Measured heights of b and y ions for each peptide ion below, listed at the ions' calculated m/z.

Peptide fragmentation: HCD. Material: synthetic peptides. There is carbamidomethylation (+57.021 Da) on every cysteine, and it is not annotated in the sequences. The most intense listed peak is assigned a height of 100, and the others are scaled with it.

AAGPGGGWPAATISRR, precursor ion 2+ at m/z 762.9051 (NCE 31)
• 143.081 | 13 "b2"
• 175.119 | 100 "y1"
• 200.103 | 6 "b3"
• 297.156 | 29 "b4"
• 354.177 | 5 "b5"
• 411.199 | 12 "b6"
• 436.259 | 24 "y8(2+)"
• 468.220 | 14 "b7"
• 529.299 | 18 "y9(2+)"
• 557.809 | 12 "y10(2+)"
• 586.320 | 10 "y11(2+)"
• 632.384 | 5 "y5"
• 654.299 | 37 "b8"
• 663.357 | 63 "y13(2+)"
• 691.868 | 83 "y14(2+)"
• 703.421 | 5 "y6"
• 727.387 | 33 "y15(2+)"
• 751.352 | 5 "b9"
• 774.458 | 6 "y7"
• 871.511 | 51 "y8"
• 893.426 | 5 "b11"
• 994.474 | 6 "b12"
• 1057.590 | 7 "y9"
• 1114.612 | 7 "y10"
• 1171.633 | 6 "y11"
• 1350.691 | 20 "b15"

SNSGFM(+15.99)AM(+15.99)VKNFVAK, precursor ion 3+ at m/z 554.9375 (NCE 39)
• 147.113 | 97 "y1"
• 159.113 | 5 "y3(2+)"
• 202.082 | 100 "b2"
• 218.150 | 97 "y2"
• 289.114 | 9 "b3"
• 317.218 | 21 "y3"
• 464.287 | 18 "y4"
• 476.768 | 12 "y8(2+)"
• 512.286 | 19 "y9(2+)"
• 578.330 | 32 "y5"
• 585.804 | 18 "y10(2+)"
• 687.849 | 6 "y12(2+)"
• 706.425 | 38 "y6"
• 731.365 | 4 "y13(2+)"
• 805.493 | 23 "y7"
• 952.528 | 10 "y8"
• 1023.566 | 13 "y9"

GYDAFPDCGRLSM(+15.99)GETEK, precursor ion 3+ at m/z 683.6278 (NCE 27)
• 147.113 | 7 "y1"
• 221.092 | 9 "b2"
• 336.119 | 14 "b3"
• 407.156 | 6 "b4"
• 554.225 | 5 "b5"
• 642.290 | 10 "y11(2+)"
• 699.803 | 3 "y12(2+)"
• 748.329 | 100 "y13(2+)"
• 821.864 | 33 "y14(2+)"
• 857.382 | 21 "y15(2+)"
• 914.896 | 35 "y16(2+)"

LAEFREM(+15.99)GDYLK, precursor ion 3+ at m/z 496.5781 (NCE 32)
• 147.113 | 48 "y1"
• 185.128 | 53 "b2"
• 260.197 | 14 "y2"
• 314.171 | 2 "b3"
• 423.260 | 21 "y3"
• 514.247 | 4 "y8(2+)"
• 533.237 | 3 "b9(2+)"
• 587.782 | 28 "y9(2+)"
• 595.309 | 7 "y5"
• 652.303 | 66 "y10(2+)"
• 687.822 | 100 "y11(2+)"
• 1228.530 | 6 "b10"

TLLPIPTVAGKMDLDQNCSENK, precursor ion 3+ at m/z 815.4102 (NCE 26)
• 147.113 | 2 "y1"
• 215.139 | 54 "b2"
• 261.156 | 3 "y2"
• 328.223 | 13 "b3"
• 425.276 | 3 "b4"
• 477.230 | 1 "y4"
• 538.360 | 2 "b5"
• 637.261 | 2 "y5"
• 751.304 | 2 "y6"
• 769.832 | 1 "y13(2+)"
• 805.351 | 3 "y14(2+)"
• 854.885 | 3 "y15(2+)"
• 879.362 | 4 "y7"
• 905.409 | 2 "y16(2+)"
• 953.935 | 89 "y17(2+)"
• 994.389 | 2 "y8"
• 1010.477 | 4 "y18(2+)"
• 1059.004 | 100 "y19(2+)"
• 1107.474 | 2 "y9"
• 1115.546 | 16 "y20(2+)"
• 1222.500 | 1 "y10"
• 1353.541 | 3 "y11"
• 1481.636 | 1 "y12"
• 1538.657 | 3 "y13"
• 1609.694 | 2 "y14"
• 1906.863 | 1 "y17"

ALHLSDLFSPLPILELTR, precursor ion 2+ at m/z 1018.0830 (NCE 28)
• 175.119 | 5 "y1"
• 322.187 | 100 "b3"
• 389.251 | 4 "y3"
• 435.271 | 42 "b4"
• 518.293 | 4 "y4"
• 522.303 | 14 "b5"
• 631.377 | 5 "y5"
• 637.330 | 41 "b6"
• 750.414 | 54 "b7"
• 841.514 | 27 "y7"
• 897.483 | 49 "b8"
• 926.022 | 73 "y16(2+)"
• 984.515 | 35 "b9"
• 1051.651 | 92 "y9"
• 1138.683 | 88 "y10"
• 1194.652 | 11 "b11"
• 1285.751 | 78 "y11"
• 1398.836 | 36 "y12"
• 1513.862 | 22 "y13"
• 1600.895 | 72 "y14"
• 1713.979 | 31 "y15"

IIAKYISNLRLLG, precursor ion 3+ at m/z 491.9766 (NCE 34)
• 189.123 | 7 "y2"
• 227.175 | 41 "b2"
• 298.213 | 3 "b3"
• 302.207 | 1 "y3"
• 426.307 | 4 "b4"
• 458.309 | 23 "y4"
• 571.393 | 29 "y5"
• 586.861 | 24 "b10(2+)"
• 588.859 | 30 "y10(2+)"
• 589.371 | 32 "b5"
• 624.377 | 33 "y11(2+)"
• 643.403 | 7 "b11(2+)"
• 680.919 | 14 "y12(2+)"
• 685.436 | 37 "y6"
• 702.455 | 2 "b6"
• 772.468 | 100 "y7"
• 789.487 | 1 "b7"
• 885.552 | 69 "y8"
• 903.530 | 1 "b8"
• 1048.615 | 96 "y9"
• 1172.715 | 1 "b10"
• 1176.710 | 5 "y10"
• 1247.747 | 2 "y11"

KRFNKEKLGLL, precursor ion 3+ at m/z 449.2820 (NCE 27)
• 132.102 | 53 "y1"
• 245.186 | 4 "y2"
• 337.708 | 11 "b5(2+)"
• 400.766 | 2 "y7(2+)"
• 402.230 | 6 "b6(2+)"
• 466.277 | 7 "b7(2+)"
• 522.819 | 10 "b8(2+)"
• 543.386 | 6 "y5"
• 546.315 | 7 "b4"
• 607.872 | 100 "b10(2+)"
• 609.372 | 9 "y10(2+)"
• 672.429 | 14 "y6"
• 674.410 | 3 "b5"
• 803.452 | 4 "b6"

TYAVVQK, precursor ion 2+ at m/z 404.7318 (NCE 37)
• 147.113 | 100 "y1"
• 265.118 | 45 "b2"
• 275.171 | 75 "y2"
• 336.155 | 20 "b3"
• 374.240 | 100 "y3"
• 473.308 | 26 "y4"
• 544.345 | 82 "y5"
• 707.409 | 11 "y6"

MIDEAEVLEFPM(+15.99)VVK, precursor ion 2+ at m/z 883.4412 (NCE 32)
• 147.113 | 11 "y1"
• 245.132 | 32 "b2"
• 246.181 | 13 "y2"
• 345.250 | 8 "y3"
• 360.159 | 49 "b3"
• 489.201 | 23 "b4"
• 492.285 | 3 "y4"
• 560.238 | 16 "b5"
• 589.338 | 100 "y5"
• 689.281 | 24 "b6"
• 736.406 | 57 "y6"
• 788.349 | 14 "b7"
• 865.449 | 51 "y7"
• 901.434 | 3 "b8"
• 978.533 | 75 "y8"
• 1030.476 | 3 "b9"
• 1077.601 | 41 "y9"
• 1177.545 | 2 "b10"
• 1206.644 | 30 "y10"
• 1277.681 | 19 "y11"
• 1406.724 | 6 "y12"
• 1521.750 | 15 "y13"

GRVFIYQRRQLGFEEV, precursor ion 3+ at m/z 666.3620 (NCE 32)
• 118.086 | 51 "y1"
• 214.130 | 24 "b2"
• 510.791 | 11 "b8(2+)"
• 567.307 | 7 "y9(2+)"
• 573.351 | 16 "b5"
• 588.841 | 18 "b9(2+)"
• 652.870 | 13 "b10(2+)"
• 712.868 | 12 "y11(2+)"
• 769.410 | 30 "y12(2+)"
• 811.457 | 11 "b13(2+)"
• 842.944 | 91 "y13(2+)"
• 892.478 | 100 "y14(2+)"
• 977.505 | 12 "y8"

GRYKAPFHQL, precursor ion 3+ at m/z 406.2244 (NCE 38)
• 132.102 | 21 "y1"
• 214.130 | 100 "b2"
• 253.148 | 5 "b4(2+)"
• 260.160 | 11 "y2"
• 288.666 | 59 "b5(2+)"
• 321.174 | 7 "y5(2+)"
• 337.193 | 9 "b6(2+)"
• 377.193 | 25 "b3"
• 397.219 | 37 "y3"
• 410.727 | 5 "b7(2+)"
• 479.256 | 19 "b8(2+)"
• 505.288 | 89 "b4"
• 544.288 | 13 "y4"
• 576.325 | 20 "b5"
• 641.341 | 11 "y5"
• 673.378 | 3 "b6"
• 820.446 | 10 "b7"

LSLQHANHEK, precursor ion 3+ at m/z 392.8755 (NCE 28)
• 147.113 | 7 "y1"
• 201.123 | 21 "b2"
• 276.155 | 6 "y2"
• 368.180 | 11 "y6(2+)"
• 413.214 | 3 "y3"
• 432.210 | 7 "y7(2+)"
• 488.752 | 28 "y8(2+)"
• 527.257 | 10 "y4"
• 532.268 | 100 "y9(2+)"
• 598.294 | 9 "y5"
• 735.353 | 20 "y6"